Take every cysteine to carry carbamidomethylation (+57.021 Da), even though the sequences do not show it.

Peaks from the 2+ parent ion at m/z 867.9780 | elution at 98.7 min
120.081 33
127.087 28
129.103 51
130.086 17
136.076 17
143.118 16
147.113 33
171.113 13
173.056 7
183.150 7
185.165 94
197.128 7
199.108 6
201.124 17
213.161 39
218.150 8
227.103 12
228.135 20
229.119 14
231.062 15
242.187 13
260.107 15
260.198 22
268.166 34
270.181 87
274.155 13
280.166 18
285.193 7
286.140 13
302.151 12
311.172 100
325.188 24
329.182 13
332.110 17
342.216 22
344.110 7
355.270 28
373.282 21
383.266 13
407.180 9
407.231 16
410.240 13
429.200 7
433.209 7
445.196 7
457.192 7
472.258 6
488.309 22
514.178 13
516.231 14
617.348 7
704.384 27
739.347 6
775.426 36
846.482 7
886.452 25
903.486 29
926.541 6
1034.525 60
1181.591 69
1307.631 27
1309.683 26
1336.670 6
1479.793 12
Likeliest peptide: LVGLK[+43.0058]FMQASEDLLK (55%); [+43.0058]-LVGLKFMQASEDLLK (45%)
The doubt is over which residue is modified.
Protein's organism: Homo sapiens
Annotated peaks (best match):
m/z 147.113: y1
m/z 260.198: y2
m/z 373.282: y3
m/z 488.309: y4
m/z 617.348: y5
m/z 704.384: y6
m/z 775.426: y7
m/z 903.486: y8
m/z 1034.525: y9
m/z 1181.591: y10
m/z 213.161: b2
m/z 270.181: b3
m/z 383.266: b4
m/z 129.103: y1-H2O
m/z 130.086: y1-NH3
m/z 355.270: y3-H2O
m/z 886.452: y8-NH3
m/z 472.258: b8-NH3^2+
m/z 185.165: a2
m/z 242.187: a3
m/z 143.118: int GL-CO
m/z 171.113: int GL
m/z 201.124: int DL-CO
m/z 229.119: int DL
m/z 260.107: int MQ
m/z 285.193: int LK[+43.0058]
m/z 332.110: int SED
m/z 342.216: int GLK[+43.0058]
m/z 445.196: int SEDL
m/z 120.081: imm(F)

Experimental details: The sample was taken from Homo sapiens. The sample: method: shotgun proteomics, Q Exactive. Digestion enzyme: trypsin. Peptide fragmentation: HCD.